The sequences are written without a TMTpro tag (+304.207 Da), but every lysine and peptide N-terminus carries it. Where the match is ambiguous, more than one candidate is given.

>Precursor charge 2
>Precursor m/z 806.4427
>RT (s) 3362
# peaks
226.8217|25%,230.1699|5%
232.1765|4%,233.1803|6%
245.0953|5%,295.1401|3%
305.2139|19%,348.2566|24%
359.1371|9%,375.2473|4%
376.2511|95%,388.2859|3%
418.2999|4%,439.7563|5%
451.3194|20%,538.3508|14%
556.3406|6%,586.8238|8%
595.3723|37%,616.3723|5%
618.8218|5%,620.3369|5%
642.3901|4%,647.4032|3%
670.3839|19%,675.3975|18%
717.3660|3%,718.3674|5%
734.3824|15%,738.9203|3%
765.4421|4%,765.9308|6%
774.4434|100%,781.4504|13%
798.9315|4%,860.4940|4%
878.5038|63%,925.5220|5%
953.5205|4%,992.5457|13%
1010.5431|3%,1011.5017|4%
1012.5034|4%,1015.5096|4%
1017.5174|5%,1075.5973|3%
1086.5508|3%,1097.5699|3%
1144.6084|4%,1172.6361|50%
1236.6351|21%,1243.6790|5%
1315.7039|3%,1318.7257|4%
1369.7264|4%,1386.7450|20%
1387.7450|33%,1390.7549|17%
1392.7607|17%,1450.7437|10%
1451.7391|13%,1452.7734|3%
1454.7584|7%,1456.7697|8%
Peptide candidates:
1. APM(+15.99)NPWGSK (firm)
Modifications: oxidation on M3 | Elemental formula: C60[13C]14H116N14[15N]4O19S | Theoretical neutral mass: 1610.8736 Da | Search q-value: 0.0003 | Order taken from the database: P2-M3
Matched peaks:
m/z 245.10: PM(+15.99) internal
m/z 305.21: intact tag
m/z 348.26: a1
m/z 359.14: PM(+15.99)N internal
m/z 376.25: b1
m/z 439.76: y5++
m/z 451.32: y1
m/z 538.35: y2
m/z 556.34: b3-CH4SO
m/z 586.82: y8-CH4SO++
m/z 595.37: y3
m/z 618.82: y8++
m/z 620.34: b3
m/z 670.38: b4-CH4SO
m/z 734.38: b4
m/z 774.44: precursor-CH4SO++
m/z 781.45: y4
m/z 860.49: y5-H2O
m/z 878.50: y5
m/z 953.52: b6-CH4SO
m/z 992.55: y6
m/z 1010.54: b7-CH4SO
m/z 1017.52: b6
m/z 1097.57: b8-CH4SO
m/z 1172.64: y8-CH4SO
m/z 1236.64: y8

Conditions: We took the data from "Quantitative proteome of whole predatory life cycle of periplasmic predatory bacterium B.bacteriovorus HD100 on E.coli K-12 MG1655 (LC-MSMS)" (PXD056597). Sample organism: Bdellovibrio bacteriovorus HD100. Sample conditions: strain: HD100 and K-12 MG1655; material: cell pellet; genotype: wild type; medium: Ca/HEPES buffer. The proteins had been digested by trypsin. Run on Orbitrap Fusion Lumos.